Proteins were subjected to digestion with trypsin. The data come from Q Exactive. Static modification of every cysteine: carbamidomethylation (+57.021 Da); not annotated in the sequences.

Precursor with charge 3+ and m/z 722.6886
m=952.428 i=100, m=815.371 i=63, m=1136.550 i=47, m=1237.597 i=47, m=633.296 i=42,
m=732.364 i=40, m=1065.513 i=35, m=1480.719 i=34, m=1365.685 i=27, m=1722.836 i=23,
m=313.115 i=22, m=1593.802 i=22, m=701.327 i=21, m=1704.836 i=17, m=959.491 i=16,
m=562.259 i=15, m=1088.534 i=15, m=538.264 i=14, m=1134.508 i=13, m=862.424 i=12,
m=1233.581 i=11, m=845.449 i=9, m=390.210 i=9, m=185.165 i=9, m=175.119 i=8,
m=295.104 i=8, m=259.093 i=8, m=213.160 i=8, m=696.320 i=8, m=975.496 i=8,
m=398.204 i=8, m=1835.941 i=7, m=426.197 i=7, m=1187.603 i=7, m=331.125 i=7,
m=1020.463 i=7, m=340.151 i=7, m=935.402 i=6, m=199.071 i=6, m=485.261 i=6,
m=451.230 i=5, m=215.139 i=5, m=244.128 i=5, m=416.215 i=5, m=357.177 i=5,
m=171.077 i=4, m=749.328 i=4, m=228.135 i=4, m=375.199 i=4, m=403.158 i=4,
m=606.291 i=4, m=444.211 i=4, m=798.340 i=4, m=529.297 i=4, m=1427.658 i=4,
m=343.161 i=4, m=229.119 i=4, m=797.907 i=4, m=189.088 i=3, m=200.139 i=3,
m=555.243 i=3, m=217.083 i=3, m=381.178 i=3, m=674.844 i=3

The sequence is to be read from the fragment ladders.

Since the precursor at m/z 722.6886 has charge 3+, its neutral mass is 2165.044 Da.

Beginning at water plus a proton (19.018), read the y ions from the C-terminus:
y1 175.119: +156.101 = R
y3 375.199: +200.080 = possibly A + E (order not shown)
y4 538.264: +163.065 = Y
y5 701.327: +163.063 = Y
y6 815.371: +114.044 = N
y7 952.428: +137.057 = H
y8 1065.513: +113.085 = L/I
y9 1136.550: +71.037 = A
y10 1237.597: +101.047 = T
y11 1365.685: +128.088 = K
y12 1480.719: +115.034 = D
y13 1593.802: +113.083 = L/I
y14 1722.836: +129.034 = E
Difference between MH+ and the last y ion: 443.22 = a gap that this step does not resolve

b ions, from the N-terminus, starting at a proton (1.007):
b2 217.083: +216.076 = possibly D + T, or E + S (order not shown)
b3 331.125: +114.042 = N
b4 444.211: +113.086 = L/I

Together the steps give <216.076>NLELDKTALHNYY<200.080>R, with each open stretch written as its mass. Each L may be isoleucine.

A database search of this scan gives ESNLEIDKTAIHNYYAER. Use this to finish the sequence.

- ES: calculated 216.075, observed 216.076
- AE: calculated 200.080, observed 200.080
The whole peptide comes to 2165.039 Da, against 2165.044 measured.

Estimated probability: 0.99
Labelled peaks: 175.119 -> y1, 189.088 -> a2, 199.071 -> b2-H2O, 200.139 -> int. NL-CO, 217.083 -> b2, 228.135 -> int. NL, 229.119 -> int. ID, 244.128 -> int. DK, 313.115 -> b3-H2O, 331.125 -> b3, 357.177 -> int. NLE, 375.199 -> y3, 416.215 -> a4, 426.197 -> b4-H2O, 444.211 -> b4, 538.264 -> y4, 555.243 -> b5-H2O, 674.844 -> y11-NH3²⁺, 701.327 -> y5, 798.340 -> y6-NH3, 815.371 -> y6, 935.402 -> y7-NH3, 952.428 -> y7, 975.496 -> y16²⁺, 1065.513 -> y8, 1136.550 -> y9, 1237.597 -> y10, 1365.685 -> y11, 1480.719 -> y12, 1593.802 -> y13, 1704.836 -> y14-H2O, 1722.836 -> y14, 1835.941 -> y15
Probable second peptide in the scan: EEVENLVAGDASGR [z=2] - 259.093 -> b2, 390.210 -> y4, 562.259 -> y6, 633.296 -> y7, 732.364 -> y8, 845.449 -> y9, 959.491 -> y10, 1088.534 -> y11, 1187.603 -> y12